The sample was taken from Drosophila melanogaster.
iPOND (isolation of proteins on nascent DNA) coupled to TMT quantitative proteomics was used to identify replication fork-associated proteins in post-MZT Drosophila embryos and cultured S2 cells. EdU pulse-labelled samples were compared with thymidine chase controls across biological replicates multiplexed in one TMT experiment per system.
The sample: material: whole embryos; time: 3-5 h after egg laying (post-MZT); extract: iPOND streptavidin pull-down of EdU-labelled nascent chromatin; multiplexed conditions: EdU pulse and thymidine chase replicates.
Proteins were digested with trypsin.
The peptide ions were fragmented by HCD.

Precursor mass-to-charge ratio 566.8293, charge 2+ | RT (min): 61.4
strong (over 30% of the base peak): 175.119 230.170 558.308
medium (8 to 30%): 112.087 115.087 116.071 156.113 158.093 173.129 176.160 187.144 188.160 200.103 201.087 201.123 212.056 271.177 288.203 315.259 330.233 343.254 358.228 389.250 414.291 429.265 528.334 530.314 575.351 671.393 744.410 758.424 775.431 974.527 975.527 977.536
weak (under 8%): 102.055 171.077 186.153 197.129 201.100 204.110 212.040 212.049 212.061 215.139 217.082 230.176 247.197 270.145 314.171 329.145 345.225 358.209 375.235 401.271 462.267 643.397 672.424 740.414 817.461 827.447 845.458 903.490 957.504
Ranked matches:
1. [TMT6plex]-QAEISSLR - firm, 99%
PTMs: a TMT 6/10/11-plex tag on the N-terminus
Explained intensity: 60%
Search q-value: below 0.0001
Organism: Drosophila melanogaster
Residues whose order the peaks leave open: none
Marked peaks: Imm-E at 102.055 | Imm-R-NH3 at 112.087 | y1-NH3 at 158.093 | IS-CO internal at 173.129 | y1 at 175.119 | AE internal at 201.087 | IS internal at 201.123 | cleaved tag at 230.170 | y2-NH3 at 271.177 | y2 at 288.203 | AEI internal at 314.171 | a1 at 330.233 | y3-NH3 at 358.209 | b1 at 358.228 | y3 at 375.235 | a2 at 401.271 | b2 at 429.265 | y4 at 462.267 | a3 at 530.314 | b3 at 558.308 | y5 at 575.351 | a4 at 643.397 | b4 at 671.393 | b5-H2O at 740.414 | b5 at 758.424 | y7 at 775.431 | a6 at 817.461 | b6-H2O at 827.447 | b6 at 845.458